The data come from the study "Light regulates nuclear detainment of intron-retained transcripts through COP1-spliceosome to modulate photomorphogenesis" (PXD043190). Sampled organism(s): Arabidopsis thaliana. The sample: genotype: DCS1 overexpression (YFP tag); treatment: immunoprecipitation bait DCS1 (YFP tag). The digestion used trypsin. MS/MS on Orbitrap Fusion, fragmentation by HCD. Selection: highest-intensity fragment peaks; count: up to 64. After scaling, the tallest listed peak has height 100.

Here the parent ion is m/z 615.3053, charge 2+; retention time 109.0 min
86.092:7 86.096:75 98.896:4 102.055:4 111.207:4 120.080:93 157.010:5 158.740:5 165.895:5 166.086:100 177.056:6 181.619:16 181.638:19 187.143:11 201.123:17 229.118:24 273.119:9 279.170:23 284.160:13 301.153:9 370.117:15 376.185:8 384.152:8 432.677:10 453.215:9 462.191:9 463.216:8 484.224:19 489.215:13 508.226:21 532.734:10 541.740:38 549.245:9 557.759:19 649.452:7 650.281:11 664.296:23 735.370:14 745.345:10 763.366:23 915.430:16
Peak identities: 86.096: imm(L/I) | 120.080: imm(F) | 166.086: y1 | 201.123: a2 | 229.118: b2 | 279.170: y2 | 376.185: b3 | 463.216: b4 | 664.296: b7 | 735.370: a8 | 745.345: b8-H2O | 763.366: b8
Ranking:
* LDFSSGGVSTIF [99%]
Mods: none
Chemical formula: C56H84N12O19
Error: -1.2 ppm
Intensity explained: 56%
Backbone bonds with an ion: 7 of 11
Specificity: one end was not made by the enzyme